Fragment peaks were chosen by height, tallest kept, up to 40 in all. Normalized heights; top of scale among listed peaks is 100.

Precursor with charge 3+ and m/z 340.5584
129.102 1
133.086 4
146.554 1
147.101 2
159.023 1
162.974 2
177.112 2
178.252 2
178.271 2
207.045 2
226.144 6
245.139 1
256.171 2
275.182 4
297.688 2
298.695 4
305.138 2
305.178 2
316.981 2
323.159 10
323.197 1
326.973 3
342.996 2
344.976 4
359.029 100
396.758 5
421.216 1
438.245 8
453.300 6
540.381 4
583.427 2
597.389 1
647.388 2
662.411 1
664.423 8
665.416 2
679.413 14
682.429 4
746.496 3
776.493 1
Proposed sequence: TRYLIKLL (prob. 98%)
PTMs: none | Explained intensity: 13% | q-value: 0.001
Peak labels: 275.18 (c2) | 396.76 (c6(2+)) | 421.22 (b3) | 438.25 (c3) | 453.30 (c7(2+)) | 583.43 (z5) | 647.39 (b5) | 746.50 (z6)

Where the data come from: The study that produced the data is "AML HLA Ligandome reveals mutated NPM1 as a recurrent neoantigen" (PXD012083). The material is from Homo sapiens. Recorded for this sample: clinical group: acute myeloid leukemia; extract: HLA-bound peptides (immunoprecipitation). The samples were not digested with a protease. Fragmented by EThcD.